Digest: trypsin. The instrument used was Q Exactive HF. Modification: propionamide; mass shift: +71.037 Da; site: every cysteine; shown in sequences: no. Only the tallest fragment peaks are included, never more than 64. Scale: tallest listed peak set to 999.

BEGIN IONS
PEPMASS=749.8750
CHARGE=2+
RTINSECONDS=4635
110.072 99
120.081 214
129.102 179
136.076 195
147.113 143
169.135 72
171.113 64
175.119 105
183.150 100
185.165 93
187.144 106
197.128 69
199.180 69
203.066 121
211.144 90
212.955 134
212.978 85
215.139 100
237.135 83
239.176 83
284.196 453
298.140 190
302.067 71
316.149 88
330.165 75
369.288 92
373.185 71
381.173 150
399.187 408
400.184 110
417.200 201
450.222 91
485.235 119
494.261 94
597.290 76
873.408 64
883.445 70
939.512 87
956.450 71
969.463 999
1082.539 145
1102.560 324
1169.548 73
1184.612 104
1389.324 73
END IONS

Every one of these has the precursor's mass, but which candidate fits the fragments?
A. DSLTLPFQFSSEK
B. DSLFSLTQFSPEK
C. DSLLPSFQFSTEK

Option A, DSLTLPFQFSSEK. Matching the b and y ions to the spectrum gives 9 for A, 3 for B and 3 for C.

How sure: very strong
Matched peaks:
147.113 y1
450.222 y4
597.290 y5
969.463 y8
485.235 y8 2+
1082.539 y9
203.066 b2
316.149 b3
417.200 b4
129.102 y1-H2O
298.140 b3-H2O
399.187 b4-H2O
183.150 internal LP-CO
187.144 internal LT-CO
197.128 internal LT-H2O
211.144 internal LP
215.139 internal LT
373.185 internal PFQ
120.081 Imm-F